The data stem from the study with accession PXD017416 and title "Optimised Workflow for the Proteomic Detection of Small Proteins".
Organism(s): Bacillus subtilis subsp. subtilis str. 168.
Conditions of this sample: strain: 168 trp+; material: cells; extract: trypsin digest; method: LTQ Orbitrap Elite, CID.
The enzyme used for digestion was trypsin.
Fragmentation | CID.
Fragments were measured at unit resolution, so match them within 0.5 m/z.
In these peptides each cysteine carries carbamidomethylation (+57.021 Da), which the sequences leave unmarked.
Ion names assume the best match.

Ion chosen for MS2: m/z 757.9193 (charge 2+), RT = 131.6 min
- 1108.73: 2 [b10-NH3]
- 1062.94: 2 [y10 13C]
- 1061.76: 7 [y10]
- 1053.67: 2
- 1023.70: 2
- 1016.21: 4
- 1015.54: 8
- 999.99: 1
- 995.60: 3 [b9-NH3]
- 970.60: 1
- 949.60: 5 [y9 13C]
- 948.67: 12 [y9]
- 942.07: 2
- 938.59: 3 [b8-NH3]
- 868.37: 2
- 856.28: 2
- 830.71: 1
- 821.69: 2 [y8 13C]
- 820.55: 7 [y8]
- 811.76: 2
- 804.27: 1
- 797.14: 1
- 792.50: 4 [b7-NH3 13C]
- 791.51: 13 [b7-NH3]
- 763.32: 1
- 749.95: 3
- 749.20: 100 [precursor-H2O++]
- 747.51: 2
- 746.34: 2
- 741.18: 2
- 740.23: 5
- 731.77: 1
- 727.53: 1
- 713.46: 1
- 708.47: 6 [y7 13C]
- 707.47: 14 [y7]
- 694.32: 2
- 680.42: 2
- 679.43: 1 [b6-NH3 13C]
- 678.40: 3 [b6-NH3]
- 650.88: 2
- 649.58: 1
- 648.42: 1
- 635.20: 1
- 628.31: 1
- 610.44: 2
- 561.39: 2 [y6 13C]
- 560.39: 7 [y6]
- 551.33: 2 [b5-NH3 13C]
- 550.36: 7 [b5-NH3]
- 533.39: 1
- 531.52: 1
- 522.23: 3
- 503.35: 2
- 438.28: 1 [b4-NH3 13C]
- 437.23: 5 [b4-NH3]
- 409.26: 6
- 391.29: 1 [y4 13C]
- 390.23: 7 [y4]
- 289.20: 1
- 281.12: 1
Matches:
- QPDIIQIFGITGGR	99%
Modified residues: none
Molecular formula: C68H111N19O20
Theoretical neutral mass: 1513.8253 Da
Precursor error: -0.8 ppm
Cleavages seen: 6 of 13